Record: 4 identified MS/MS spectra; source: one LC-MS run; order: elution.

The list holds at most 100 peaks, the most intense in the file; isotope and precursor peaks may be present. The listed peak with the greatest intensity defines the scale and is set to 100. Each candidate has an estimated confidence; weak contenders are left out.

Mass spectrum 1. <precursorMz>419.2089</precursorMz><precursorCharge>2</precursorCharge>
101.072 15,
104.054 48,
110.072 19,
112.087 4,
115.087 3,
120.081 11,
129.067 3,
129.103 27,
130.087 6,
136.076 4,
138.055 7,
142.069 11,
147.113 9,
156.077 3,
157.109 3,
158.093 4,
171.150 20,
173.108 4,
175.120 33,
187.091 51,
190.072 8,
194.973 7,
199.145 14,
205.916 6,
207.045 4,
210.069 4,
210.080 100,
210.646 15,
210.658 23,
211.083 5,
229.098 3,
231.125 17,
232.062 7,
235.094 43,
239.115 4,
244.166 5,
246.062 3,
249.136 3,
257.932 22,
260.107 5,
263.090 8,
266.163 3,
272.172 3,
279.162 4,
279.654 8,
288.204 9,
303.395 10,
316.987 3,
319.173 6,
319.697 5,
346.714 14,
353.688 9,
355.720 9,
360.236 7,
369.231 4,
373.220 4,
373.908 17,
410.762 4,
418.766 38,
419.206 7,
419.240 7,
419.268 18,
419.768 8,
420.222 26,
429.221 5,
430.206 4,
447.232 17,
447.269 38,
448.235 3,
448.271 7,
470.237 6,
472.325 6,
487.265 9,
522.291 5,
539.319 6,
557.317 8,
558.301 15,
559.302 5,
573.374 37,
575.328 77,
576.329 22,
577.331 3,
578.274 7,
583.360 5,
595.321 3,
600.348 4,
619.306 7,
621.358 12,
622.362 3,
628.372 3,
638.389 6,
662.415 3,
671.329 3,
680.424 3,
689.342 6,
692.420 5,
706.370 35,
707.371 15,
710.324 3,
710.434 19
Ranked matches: {"MMQSGRK": "confident, 98%"}
Modifications: none
Formula: C32H60N12O10S2
Calculated mass: 836.3997 Da
Termini: one end was not made by the enzyme
Matched peaks:
101.072	imm Q
104.054	imm M
112.087	imm R-NH3
129.103	y1-H2O
130.087	y1-NH3
147.113	y1
235.094	a2
263.090	b2
279.162	y5-H2O++
279.654	y5-NH3++
353.688	y6++
360.236	y3
419.206	precursor++
429.221	QSGR internal
447.269	y4
448.271	y4 isotope
557.317	y5-H2O
558.301	y5-NH3
559.302	y5-NH3 isotope
575.328	y5
576.329	y5 isotope
577.331	y5 2nd isotope
689.342	y6-NH3
706.370	y6
707.371	y6 isotope

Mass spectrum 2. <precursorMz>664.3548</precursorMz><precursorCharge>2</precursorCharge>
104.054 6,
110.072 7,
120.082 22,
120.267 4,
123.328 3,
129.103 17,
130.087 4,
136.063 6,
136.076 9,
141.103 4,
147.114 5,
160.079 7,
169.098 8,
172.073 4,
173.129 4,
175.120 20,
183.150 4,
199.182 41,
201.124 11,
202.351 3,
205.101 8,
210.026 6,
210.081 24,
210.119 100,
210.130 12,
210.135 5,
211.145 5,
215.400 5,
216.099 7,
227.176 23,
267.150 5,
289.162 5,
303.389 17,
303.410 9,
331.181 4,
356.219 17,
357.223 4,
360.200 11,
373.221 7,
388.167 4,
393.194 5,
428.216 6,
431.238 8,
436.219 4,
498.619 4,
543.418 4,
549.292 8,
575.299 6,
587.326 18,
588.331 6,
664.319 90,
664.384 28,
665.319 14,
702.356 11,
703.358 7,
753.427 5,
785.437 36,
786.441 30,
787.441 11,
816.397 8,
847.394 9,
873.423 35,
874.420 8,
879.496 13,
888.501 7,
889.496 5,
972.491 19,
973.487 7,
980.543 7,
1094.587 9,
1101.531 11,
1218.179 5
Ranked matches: {"LIEVGNN[Deamidated]GVAAGGR": "confident, 99%"}
Modifications: deamidation on N7
Formula: C55H94N18O20
Calculated mass: 1326.6892 Da
Matched peaks:
175.120	y1
199.182	a2
227.176	b2
289.162	y3
356.219	b3
357.223	b3 isotope
360.200	y4
431.238	y5
587.326	y7
588.331	y7 isotope
702.356	y8
703.358	y8 isotope
816.397	y9
873.423	y10
874.420	y10 isotope
972.491	y11
973.487	y11 isotope
1101.531	y12

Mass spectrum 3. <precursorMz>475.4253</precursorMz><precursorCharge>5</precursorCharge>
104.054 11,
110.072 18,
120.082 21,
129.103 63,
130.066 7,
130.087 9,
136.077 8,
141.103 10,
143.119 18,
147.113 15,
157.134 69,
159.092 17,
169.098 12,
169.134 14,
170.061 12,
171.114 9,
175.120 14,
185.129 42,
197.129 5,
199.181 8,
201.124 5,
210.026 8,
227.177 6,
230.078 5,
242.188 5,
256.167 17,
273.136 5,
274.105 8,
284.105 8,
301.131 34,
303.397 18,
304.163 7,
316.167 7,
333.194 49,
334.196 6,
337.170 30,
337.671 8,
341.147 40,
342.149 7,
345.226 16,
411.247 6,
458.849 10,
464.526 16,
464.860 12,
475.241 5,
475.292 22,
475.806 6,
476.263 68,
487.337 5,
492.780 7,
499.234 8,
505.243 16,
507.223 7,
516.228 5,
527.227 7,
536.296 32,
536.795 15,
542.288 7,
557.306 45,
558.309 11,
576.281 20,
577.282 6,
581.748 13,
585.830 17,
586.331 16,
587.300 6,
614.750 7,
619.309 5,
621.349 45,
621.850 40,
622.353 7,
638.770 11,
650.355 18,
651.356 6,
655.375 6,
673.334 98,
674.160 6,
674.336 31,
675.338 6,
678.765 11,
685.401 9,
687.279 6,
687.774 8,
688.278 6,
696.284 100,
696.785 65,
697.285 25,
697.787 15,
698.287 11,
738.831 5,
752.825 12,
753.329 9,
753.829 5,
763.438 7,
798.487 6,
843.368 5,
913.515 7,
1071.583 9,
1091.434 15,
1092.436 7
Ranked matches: {"YHGGHGPHSTMNDLPVPAGDWK": "confident, 99%"}
Modifications: none
Formula: C105H149N31O31S
Calculated mass: 2372.0756 Da
Termini: one end was not made by the enzyme
Matched peaks:
104.054	imm M
110.072	imm H
129.103	y1-H2O
130.087	y1-NH3
136.077	imm Y
147.113	y1
159.092	imm W
273.136	a2
301.131	b2
316.167	y2-NH3
333.194	y2
334.196	y2 isotope
337.170	y6++
337.671	y6++ isotope
341.147	PAGD internal
342.149	PAGD internal isotope
464.526	b13+++
464.860	b13+++ isotope
505.243	y4
507.223	b10-H2O++
516.228	b10++
527.227	PAGDW internal
576.281	y5
577.282	y5 isotope
581.748	b11++
638.770	b12++
673.334	y6
674.336	y6 isotope
675.338	y6 2nd isotope
687.279	b13-H2O++
687.774	b13-NH3++
688.278	b13-NH3++ isotope
696.284	b13++
696.785	b13++ isotope
697.285	b13++ 2nd isotope
697.787	b13++ 3rd isotope
752.825	b14++
753.329	b14++ isotope
753.829	b14++ 2nd isotope
843.368	b8

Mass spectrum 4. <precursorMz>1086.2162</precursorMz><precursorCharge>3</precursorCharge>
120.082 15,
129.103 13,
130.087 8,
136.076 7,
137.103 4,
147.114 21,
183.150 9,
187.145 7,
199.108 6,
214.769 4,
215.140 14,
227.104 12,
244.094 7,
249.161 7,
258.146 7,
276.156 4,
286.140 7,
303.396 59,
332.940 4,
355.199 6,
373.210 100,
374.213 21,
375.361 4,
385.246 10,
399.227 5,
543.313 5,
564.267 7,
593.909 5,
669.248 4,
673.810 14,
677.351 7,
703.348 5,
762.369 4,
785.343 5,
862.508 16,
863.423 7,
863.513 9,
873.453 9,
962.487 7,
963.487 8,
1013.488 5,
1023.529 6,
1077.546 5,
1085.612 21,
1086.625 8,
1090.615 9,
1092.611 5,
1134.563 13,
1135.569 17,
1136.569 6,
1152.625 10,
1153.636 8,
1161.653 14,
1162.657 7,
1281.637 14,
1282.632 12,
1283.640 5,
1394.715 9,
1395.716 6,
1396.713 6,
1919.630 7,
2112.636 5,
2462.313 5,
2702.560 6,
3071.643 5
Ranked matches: {"IYESAIDAVADVQDGAQILFGGFGIC[Carbamidomethyl]GIPEK isolated at M+3": "fairly confident, 85%", "another sequence or form": "doubtful, 15%"}
Modifications: carbamidomethylation on C26
Formula: C146H225N35O47S
Calculated mass: 3252.6013 Da
Matched peaks:
120.082	imm F
129.103	y1-H2O
130.087	y1-NH3
136.076	imm Y
147.114	y1
199.108	PE-CO internal
227.104	PE internal
244.094	QD internal
249.161	a2
258.146	y2-H2O
276.156	y2
286.140	DAV internal
355.199	y3-H2O
373.210	y3
374.213	y3 isotope
399.227	IDAV internal
543.313	y5
564.267	b5
677.351	b6
703.348	y6
863.423	b8
873.453	y8
962.487	b9
963.487	b9 isotope
1077.546	y10
1134.563	y11
1135.569	y11 isotope
1136.569	y11 2nd isotope
1281.637	y12
1282.632	y12 isotope
1283.640	y12 2nd isotope
1394.715	y13
1395.716	y13 isotope
1396.713	y13 2nd isotope

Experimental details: Sample from Drosophila melanogaster. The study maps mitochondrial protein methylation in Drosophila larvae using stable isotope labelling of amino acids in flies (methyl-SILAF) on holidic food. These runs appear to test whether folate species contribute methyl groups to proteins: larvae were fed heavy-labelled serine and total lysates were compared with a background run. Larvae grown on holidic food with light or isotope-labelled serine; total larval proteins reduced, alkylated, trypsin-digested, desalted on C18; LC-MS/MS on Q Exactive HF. Protein digestion was performed with trypsin. Ions fragmented via HCD.